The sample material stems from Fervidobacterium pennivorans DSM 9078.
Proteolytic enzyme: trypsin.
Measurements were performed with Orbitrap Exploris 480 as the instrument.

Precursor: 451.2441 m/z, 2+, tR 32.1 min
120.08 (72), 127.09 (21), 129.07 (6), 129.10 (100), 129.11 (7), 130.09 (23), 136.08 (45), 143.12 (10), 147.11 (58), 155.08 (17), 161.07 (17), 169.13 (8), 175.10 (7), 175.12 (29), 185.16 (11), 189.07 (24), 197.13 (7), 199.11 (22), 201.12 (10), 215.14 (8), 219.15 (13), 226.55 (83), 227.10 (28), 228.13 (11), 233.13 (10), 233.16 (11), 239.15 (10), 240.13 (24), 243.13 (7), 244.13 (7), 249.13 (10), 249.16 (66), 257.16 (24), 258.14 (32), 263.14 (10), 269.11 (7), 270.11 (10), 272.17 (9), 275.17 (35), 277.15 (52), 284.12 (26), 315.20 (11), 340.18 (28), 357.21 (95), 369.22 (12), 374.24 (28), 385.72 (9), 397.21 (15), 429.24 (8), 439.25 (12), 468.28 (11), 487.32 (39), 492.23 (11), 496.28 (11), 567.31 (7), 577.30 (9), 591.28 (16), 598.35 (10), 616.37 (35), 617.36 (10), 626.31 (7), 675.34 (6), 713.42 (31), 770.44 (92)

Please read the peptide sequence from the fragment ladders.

Precursor neutral mass is 900.474 Da (m/z 451.2441, charge state 2+).

y fragments, read from the C-terminus, starting with one water and one proton (19.018):
y1 147.11: +128.09 = K
y2 275.17: +128.06 = Q
y3 374.24: +99.07 = V
y4 487.32: +113.08 = L/I
y5 616.37: +129.05 = E
y6 713.42: +97.05 = P
y7 770.44: +57.02 = G
Gap from the last y ion to MH+: 131.04 = M

Match = MGPELVQK, mass (calc.) = 900.474 Da. These steps cannot tell L from I.

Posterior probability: 99%
Peak identities:
- 129.10: y1-H2O+
- 130.09: y1-NH3+
- 147.11: y1+
- 161.07: a2+
- 189.07: b2+
- 257.16: y2-H2O+
- 258.14: y2-NH3+
- 275.17: y2+
- 284.12: int GPE
- 340.18: int PEL
- 357.21: y6++
- 374.24: y3+
- 385.72: y7++
- 397.21: int GPEL
- 439.25: int PELV
- 487.32: y4+
- 567.31: int PELVQ
- 598.35: y5-H2O+
- 616.37: y5+
- 713.42: y6+
- 770.44: y7+